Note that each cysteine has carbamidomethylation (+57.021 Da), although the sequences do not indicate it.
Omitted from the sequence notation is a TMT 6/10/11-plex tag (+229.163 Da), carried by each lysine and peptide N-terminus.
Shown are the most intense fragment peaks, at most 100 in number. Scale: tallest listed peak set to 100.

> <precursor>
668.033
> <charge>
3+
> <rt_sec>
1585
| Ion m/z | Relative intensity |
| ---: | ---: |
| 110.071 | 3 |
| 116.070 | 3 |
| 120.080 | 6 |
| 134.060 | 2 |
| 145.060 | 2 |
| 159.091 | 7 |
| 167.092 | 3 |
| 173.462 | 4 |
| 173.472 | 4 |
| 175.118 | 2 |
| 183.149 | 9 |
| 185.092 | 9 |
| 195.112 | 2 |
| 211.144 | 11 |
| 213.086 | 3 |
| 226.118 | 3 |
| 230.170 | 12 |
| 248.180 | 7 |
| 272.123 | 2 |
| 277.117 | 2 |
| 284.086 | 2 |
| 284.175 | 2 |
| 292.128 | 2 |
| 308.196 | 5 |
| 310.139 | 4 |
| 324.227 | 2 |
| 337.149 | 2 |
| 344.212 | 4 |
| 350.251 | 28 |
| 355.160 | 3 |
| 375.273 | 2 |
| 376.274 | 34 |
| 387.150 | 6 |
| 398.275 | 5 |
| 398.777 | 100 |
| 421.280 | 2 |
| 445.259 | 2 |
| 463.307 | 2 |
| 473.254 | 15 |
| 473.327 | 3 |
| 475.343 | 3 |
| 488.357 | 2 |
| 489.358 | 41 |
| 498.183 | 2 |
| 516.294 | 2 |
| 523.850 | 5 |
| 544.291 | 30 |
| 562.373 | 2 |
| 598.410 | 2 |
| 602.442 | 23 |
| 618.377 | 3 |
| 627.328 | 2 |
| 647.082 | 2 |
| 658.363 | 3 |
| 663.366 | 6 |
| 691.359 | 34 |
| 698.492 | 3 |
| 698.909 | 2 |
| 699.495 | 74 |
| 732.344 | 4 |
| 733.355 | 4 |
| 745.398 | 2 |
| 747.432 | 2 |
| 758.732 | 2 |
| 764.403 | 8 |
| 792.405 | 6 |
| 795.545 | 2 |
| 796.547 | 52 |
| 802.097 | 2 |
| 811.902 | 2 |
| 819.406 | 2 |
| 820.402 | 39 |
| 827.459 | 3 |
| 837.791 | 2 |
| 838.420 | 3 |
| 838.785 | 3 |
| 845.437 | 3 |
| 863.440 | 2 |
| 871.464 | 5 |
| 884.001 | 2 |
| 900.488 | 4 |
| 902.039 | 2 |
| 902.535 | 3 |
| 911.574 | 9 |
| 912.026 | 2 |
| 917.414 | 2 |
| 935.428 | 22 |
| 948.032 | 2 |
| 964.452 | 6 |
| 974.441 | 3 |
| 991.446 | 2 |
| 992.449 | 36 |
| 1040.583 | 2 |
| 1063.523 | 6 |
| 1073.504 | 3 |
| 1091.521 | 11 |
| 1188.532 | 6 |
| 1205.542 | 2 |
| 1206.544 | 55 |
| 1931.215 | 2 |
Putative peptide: NEAFEN(+0.98)GVDPPLLK
Probability: 0.99
Other candidates: none close
Molecular formula: C85[13C]8H146N18[15N]2O28
Explained intensity: 81%
Backbone bonds with an ion: 13 of 13
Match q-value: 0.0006
From protein: Phosphoketolase-like protein (CTHT_0017250, G0S2H5)
Species: Chaetomium thermophilum
Residues the ladder does not order: none
Matched peaks:
- 120.080: F immonium
- 183.149: int(PL-28)
- 185.092: int(DP-28)
- 195.112: int(PP)
- 211.144: int(PL)
- 213.086: int(DP)
- 230.170: intact tag
- 272.123: int(N(+0.98)GV)
- 277.117: int(FE)
- 308.196: int(PPL)
- 310.139: int(DPP)
- 324.227: int(PLL)
- 344.212: b1
- 350.251: y4^2+
- 376.274: y1
- 387.150: int(N(+0.98)GVD)
- 398.777: y5^2+
- 421.280: int(PPLL)
- 445.259: a2
- 473.254: b2
- 489.358: y2
- 516.294: a3
- 544.291: b3
- 602.442: y3
- 663.366: a4
- 691.359: b4
- 699.495: y4
- 792.405: a5
- 796.547: y5
- 820.402: b5
- 911.574: y6
- 917.414: b6-18
- 935.428: b6
- 964.452: a7
- 974.441: b7-18
- 992.449: b7
- 1063.523: a8
- 1073.504: b8-18
- 1091.521: b8
- 1188.532: b9-18
- 1206.544: b9

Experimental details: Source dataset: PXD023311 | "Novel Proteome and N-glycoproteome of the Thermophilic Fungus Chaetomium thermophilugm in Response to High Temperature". The sample was prepared from Thermochaetoides thermophila. The sample: strain: CGMCC 3.17990; material: mycelium; medium: CCM medium; time: 3 days growth; temperature: 30, 50 and 55 °C mixed in one TMT set; fraction: 7. The peptides result from digestion with trypsin. For these measurements the instrument was Q Exactive Plus and fragmentation was done by HCD.